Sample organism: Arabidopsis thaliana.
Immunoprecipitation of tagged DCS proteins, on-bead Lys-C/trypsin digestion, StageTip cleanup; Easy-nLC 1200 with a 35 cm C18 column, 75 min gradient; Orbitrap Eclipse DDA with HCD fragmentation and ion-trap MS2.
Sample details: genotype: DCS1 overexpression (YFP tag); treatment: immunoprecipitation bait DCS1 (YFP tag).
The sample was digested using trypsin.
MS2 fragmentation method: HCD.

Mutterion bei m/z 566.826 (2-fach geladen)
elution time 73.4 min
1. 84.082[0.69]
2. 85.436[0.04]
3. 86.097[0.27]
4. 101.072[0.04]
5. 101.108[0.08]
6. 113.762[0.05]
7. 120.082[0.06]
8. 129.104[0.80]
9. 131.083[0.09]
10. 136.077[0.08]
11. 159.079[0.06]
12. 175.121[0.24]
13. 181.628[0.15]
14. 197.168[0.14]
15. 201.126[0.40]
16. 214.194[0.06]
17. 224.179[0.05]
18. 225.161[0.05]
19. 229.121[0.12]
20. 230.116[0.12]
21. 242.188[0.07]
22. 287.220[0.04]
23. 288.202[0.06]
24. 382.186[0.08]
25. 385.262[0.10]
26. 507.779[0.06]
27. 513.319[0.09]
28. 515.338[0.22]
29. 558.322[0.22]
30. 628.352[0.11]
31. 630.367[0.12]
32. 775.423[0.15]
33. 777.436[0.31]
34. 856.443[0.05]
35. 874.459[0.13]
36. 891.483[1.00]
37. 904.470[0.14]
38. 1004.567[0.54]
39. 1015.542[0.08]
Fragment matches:
175.121,y1 +R
515.338,y4 +NLL
630.367,y5 +D
777.436,y6 +F
891.483,y7 +N
1004.567,y8 +L
242.188,b2 +KL
874.459,y7-17
224.179,b2-18
225.161,b2-17
101.108,a1
214.194,a2
558.322,p-17^2
84.082,Imm-K-17
86.097,Imm-L/I
120.082,Imm-F
Proposed peptide: KLNFDNLLR
Probability correct: 99%
Alternatives: nothing close
Chemical formula: C51H85N15O14; Matched intensity: 58%; Cleavages seen: 6 of 8; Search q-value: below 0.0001; Measured neutral mass: 1131.637 Da; Stretches of unproven order: N6-L8